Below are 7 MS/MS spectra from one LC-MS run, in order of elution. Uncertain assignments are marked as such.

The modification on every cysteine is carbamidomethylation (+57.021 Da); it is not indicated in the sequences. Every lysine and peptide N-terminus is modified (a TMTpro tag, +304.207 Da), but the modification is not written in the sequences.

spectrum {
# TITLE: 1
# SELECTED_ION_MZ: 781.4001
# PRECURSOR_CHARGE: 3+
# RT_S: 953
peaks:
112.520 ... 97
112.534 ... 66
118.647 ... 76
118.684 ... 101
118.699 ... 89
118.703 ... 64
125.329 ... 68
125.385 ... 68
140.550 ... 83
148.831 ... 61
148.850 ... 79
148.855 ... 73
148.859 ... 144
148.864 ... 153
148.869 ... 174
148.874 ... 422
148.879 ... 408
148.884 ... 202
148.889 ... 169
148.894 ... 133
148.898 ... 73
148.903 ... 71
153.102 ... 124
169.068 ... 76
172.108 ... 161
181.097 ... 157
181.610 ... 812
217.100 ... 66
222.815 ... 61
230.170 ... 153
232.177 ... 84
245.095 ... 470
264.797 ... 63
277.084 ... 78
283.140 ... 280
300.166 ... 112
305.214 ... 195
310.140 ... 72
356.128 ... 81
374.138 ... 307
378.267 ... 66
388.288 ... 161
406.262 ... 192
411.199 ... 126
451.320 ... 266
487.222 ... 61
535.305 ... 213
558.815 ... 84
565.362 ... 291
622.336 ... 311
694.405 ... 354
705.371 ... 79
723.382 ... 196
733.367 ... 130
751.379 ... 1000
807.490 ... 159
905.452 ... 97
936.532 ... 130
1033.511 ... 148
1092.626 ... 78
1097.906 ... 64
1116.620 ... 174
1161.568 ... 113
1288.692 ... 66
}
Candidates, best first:
- TESEPGQQPM(ox)ELENK as its M+1 isotope (prob. 0.99)
Calculated mass: 2340.1764 Da | Explained intensity: 45% | Species: Homo sapiens
Fragment assignments: int. PGQ (283.140) | whole tag (305.214) | int. PM(ox)E-H2O (356.128) | int. PM(ox)E (374.138) | a_1 (378.267) | b_1 (406.262) | int. PGQQ (411.199) | y_1 (451.320) | int. PM(ox)EL (487.222) | b_2 (535.305) | y_2 (565.362) | b_3 (622.336) | y_3 (694.405) | a_4 (723.382) | b_4-H2O (733.367) | b_4 (751.379) | y_4 (807.490) | b_6 (905.452) | y_5 (936.532) | b_7 (1033.511) | y_7-CH4SO (1116.620) | b_8 (1161.568)

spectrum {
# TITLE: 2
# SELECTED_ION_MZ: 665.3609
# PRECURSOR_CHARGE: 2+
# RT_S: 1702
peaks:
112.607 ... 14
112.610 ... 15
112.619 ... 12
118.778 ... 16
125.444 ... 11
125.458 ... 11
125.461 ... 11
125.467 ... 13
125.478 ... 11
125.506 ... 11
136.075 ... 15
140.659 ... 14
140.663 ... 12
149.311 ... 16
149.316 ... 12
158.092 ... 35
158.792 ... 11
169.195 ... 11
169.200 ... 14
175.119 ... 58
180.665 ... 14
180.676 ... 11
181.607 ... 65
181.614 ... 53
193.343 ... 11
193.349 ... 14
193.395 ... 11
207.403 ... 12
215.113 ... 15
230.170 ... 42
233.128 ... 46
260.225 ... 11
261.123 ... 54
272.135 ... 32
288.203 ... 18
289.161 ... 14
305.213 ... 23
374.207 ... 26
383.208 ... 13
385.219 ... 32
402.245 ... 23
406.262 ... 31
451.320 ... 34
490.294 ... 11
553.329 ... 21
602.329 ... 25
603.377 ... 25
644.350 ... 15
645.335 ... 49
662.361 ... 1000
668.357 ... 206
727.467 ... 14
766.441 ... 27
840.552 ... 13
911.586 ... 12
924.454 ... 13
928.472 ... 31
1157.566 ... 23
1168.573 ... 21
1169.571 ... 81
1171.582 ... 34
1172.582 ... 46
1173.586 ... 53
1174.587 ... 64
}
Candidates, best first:
- TFDPYLGGR (prob. 0.99)
Calculated mass: 1328.7049 Da | Explained intensity: 64% | Species: Homo sapiens | Cleavage: one end was not made by the enzyme
Fragment assignments: imm(Y) (136.075) | y_1-NH3 (158.092) | y_1 (175.119) | y_2-NH3 (215.113) | int. PY-CO (233.128) | int. PY (261.123) | y_3-NH3 (272.135) | y_3 (289.161) | whole tag (305.213) | int. PYL (374.207) | y_4-NH3 (385.219) | y_4 (402.245) | b_1 (406.262) | b_2 (553.329) | y_6-NH3 (645.335) | y_6 (662.361) | b_3 (668.357) | y_8 (924.454) | b_5 (928.472)

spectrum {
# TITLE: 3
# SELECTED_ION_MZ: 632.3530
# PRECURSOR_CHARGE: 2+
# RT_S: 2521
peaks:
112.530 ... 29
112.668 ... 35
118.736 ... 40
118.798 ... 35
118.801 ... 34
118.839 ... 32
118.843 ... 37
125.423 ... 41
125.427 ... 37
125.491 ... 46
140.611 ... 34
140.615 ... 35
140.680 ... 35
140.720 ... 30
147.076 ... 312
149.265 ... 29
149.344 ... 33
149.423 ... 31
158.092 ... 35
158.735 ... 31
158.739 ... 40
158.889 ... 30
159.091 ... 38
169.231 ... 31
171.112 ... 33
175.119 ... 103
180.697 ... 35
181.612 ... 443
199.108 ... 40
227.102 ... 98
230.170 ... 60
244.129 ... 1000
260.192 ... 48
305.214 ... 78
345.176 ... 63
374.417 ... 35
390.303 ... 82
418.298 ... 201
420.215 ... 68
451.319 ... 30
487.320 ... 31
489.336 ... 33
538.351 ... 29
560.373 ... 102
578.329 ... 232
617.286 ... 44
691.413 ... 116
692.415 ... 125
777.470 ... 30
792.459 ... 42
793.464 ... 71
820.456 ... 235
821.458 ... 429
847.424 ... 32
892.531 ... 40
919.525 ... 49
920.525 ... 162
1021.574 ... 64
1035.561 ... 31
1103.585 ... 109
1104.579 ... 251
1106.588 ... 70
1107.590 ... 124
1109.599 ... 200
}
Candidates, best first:
- LCIEVTPQ (prob. 0.99)
Calculated mass: 1262.6865 Da | Explained intensity: 41% | Species: Homo sapiens | Cleavage: one end was not made by the enzyme
Fragment assignments: y_1 (147.076) | y_2-NH3 (227.102) | y_2 (244.129) | whole tag (305.214) | y_3 (345.176) | a_1 (390.303) | b_1 (418.298) | b_2 (578.329) | b_3 (691.413) | a_4 (792.459) | b_4 (820.456) | b_5 (919.525)

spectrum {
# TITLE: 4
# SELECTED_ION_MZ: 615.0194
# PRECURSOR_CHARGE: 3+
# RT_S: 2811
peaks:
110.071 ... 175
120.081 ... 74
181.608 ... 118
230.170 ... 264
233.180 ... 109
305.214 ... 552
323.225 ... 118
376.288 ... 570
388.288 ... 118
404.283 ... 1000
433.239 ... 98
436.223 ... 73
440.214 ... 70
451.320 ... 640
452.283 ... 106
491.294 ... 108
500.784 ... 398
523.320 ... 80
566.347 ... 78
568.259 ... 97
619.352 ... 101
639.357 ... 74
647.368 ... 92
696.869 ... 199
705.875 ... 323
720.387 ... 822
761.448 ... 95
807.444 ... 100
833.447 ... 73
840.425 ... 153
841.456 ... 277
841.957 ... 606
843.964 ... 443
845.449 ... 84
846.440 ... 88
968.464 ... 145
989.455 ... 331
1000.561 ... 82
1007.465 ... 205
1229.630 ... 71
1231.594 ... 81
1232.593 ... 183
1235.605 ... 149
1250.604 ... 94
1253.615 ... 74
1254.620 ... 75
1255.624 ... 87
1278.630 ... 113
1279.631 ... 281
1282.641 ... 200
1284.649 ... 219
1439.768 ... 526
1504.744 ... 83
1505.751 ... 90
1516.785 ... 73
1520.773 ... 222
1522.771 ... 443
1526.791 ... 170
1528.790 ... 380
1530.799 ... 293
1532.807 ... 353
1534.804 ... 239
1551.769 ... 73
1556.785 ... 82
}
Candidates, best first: no peptide assigned

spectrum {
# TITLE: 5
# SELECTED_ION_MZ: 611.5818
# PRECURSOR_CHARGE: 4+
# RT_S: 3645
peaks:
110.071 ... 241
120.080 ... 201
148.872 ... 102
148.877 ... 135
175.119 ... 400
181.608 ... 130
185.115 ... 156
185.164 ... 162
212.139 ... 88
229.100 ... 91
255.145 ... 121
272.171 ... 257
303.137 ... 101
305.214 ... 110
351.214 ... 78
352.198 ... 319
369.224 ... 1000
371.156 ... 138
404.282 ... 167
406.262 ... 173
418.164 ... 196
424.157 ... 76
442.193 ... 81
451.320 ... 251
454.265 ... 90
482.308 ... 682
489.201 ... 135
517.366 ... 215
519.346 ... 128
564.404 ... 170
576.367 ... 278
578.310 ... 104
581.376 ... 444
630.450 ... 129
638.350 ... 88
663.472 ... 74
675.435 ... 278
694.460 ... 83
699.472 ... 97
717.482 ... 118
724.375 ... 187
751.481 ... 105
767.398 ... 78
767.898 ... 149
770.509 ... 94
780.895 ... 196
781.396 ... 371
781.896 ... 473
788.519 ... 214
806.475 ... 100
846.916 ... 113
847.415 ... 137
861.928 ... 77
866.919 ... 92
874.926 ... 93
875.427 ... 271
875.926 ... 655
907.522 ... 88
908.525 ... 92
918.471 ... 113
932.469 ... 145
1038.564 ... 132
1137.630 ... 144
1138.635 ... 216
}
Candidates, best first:
- TIGVMTMVHGDNMGLVLPPR as its M+1 isotope (prob. 0.99)
Calculated mass: 2441.2918 Da | Explained intensity: 63% | Species: Homo sapiens
Fragment assignments: imm(H) (110.071) | y_1 (175.119) | y_3++ (185.115) | y_2-NH3 (255.145) | y_2 (272.171) | whole tag (305.214) | y_3-H2O (351.214) | y_3-NH3 (352.198) | y_3 (369.224) | b_1 (406.262) | int. HGDN (424.157) | y_4 (482.308) | b_2 (519.346) | b_3 (576.367) | y_5 (581.376) | b_4 (675.435) | y_6 (694.460) | y_7 (751.481) | b_12++ (780.895) | b_12++ 13C (781.396) | b_12++ 13C2 (781.896) | b_5 (806.475) | b_14++ (874.926) | y_16-H2O++ (875.427) | y_16-NH3++ (875.926) | b_6 (907.522) | b_6 13C (908.525) | b_7 (1038.564) | b_8 (1137.630) | b_8 13C (1138.635)

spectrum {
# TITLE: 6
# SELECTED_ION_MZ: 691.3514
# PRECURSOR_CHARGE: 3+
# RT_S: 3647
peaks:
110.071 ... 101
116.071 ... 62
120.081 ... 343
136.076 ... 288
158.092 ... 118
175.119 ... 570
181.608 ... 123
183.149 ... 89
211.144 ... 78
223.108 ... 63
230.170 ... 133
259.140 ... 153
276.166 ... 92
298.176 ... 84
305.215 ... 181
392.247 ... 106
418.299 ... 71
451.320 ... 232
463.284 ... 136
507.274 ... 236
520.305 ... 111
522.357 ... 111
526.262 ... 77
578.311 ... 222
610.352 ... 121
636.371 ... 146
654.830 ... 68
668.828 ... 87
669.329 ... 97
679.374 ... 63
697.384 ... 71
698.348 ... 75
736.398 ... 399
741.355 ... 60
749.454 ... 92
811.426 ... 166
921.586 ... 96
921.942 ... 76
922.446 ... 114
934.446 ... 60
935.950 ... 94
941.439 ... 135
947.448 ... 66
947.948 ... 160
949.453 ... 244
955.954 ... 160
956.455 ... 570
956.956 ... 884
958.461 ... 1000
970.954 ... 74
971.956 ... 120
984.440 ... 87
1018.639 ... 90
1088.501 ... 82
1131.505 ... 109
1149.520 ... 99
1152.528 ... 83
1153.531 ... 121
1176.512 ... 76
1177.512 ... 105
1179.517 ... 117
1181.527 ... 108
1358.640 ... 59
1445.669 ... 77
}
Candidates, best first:
- SAFSNLFGGEPLSYTR with a sodium ion in place of a proton (+21.982 Da); the site is not settled (prob. 0.90)
Species: Homo sapiens
Fragment assignments: imm(F) (120.081) | imm(Y) (136.076) | y_1-NH3 (158.092) | y_1 (175.119) | y_2-NH3 (259.140) | y_2 (276.166) | int. PLS (298.176) | whole tag (305.215) | b_1 (392.247) | b_2 (463.284) | y_4 (526.262) | b_3 (610.352) | b_4-H2O (679.374) | b_4 (697.384) | y_6 (736.398) | b_5 (811.426) | y_9-NH3 (984.440) | y_10-NH3 (1131.505) | y_12-NH3 (1358.640) | y_13-NH3 (1445.669)

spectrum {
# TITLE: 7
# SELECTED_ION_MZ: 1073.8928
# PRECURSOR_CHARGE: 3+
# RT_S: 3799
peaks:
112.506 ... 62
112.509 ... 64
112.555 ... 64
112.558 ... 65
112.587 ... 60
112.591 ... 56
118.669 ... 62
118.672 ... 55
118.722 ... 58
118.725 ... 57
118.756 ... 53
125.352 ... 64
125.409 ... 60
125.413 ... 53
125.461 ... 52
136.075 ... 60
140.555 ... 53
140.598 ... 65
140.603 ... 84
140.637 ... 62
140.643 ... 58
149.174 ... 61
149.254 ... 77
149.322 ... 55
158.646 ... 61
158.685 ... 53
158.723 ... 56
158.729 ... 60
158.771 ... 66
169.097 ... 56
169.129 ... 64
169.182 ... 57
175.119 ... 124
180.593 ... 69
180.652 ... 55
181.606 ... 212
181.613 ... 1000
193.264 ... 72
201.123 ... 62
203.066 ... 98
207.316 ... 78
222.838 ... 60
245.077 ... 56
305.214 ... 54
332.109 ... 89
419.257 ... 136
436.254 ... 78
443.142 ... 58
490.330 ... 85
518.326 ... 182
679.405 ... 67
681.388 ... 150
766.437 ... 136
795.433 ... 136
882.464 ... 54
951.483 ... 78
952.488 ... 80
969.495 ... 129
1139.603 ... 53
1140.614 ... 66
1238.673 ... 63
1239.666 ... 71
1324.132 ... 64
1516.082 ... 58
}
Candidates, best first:
- NVYNSSIGVQSDEIDLSDVLSGNGK as its M+1 isotope (prob. 0.85)
- something unlisted (prob. 0.15)
Calculated mass: 3217.6600 Da | Explained intensity: 30% | Species: Homo sapiens
Fragment assignments: imm(Y) (136.075) | whole tag (305.214) | int. SDE (332.109) | b_1 (419.257) | a_2 (490.330) | b_2 (518.326) | y_4 (679.405) | b_3 (681.388) | y_5 (766.437) | b_4 (795.433) | b_5 (882.464) | b_6-H2O (951.483) | b_6-H2O 13C (952.488) | b_6 (969.495) | b_8 (1139.603) | b_8 13C (1140.614) | b_9 (1238.673) | b_9 13C (1239.666)

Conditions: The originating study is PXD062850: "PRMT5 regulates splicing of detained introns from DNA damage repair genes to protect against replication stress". Origin (species): Homo sapiens. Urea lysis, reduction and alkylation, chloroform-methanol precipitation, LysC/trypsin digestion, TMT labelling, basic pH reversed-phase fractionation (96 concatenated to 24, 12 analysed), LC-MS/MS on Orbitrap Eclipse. Conditions of this sample: material: Merkel cell carcinoma cells. Protein cleavage by trypsin. Recorded with HCD fragmentation (instrument: Orbitrap Eclipse).